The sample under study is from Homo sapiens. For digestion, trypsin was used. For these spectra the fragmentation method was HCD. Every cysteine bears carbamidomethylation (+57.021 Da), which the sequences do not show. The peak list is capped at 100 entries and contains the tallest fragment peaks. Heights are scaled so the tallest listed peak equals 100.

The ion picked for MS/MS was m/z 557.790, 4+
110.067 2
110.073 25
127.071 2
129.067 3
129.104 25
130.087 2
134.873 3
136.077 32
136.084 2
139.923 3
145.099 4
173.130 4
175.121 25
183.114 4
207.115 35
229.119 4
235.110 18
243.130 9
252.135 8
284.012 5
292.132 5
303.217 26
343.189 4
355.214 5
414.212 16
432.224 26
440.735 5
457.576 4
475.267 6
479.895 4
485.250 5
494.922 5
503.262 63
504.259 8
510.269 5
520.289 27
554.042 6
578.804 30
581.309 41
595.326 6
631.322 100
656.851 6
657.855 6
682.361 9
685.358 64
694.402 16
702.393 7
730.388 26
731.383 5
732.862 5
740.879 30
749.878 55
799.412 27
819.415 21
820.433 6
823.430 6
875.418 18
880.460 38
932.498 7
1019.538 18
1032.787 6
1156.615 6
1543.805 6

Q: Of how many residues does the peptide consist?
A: Number of residues: 20.

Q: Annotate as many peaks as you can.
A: 175.121 y1 +R, 303.217 y2 +K, 595.326 y4 +YE, 682.361 y5 +S, 819.415 y6 +H, 932.498 y7 +L, 1019.538 y8 +S, 510.269 y8^2, 578.804 y9^2 +H, 656.851 y11^2 +GV, 685.358 y12^2 +G, 749.878 y13^2 +E, 799.412 y14^2 +V, 432.224 b4, 503.262 b5 +A, 252.135 b5^2, 631.322 b6 +Q, 730.388 b7 +V, 740.879 y13-H2O^2, 414.212 b4-H2O, 485.250 b5-H2O, 243.130 b5-H2O^2, 475.267 a5, 702.393 a7, 229.119 internal-VE, 110.073 H immonium, 136.077 Y immonium

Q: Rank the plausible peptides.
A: RTSSAQVEGGVHSLHSYEKR
Posterior probability: 99%

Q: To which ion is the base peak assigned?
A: The annotation at m/z 631.322 is b6, which stands for the first 6 residues (RTSSAQ), charge 1+.

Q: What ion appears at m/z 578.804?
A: m/z 578.804 is assigned as y9^2, that is, the last 9 residues (HSLHSYEKR), charge 2+.

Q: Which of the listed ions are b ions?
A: b4, b5, b6 and b7.

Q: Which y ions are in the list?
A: y1, y2, y4, y5, y6, y7, y8, y9, y11, y12, y13 and y14.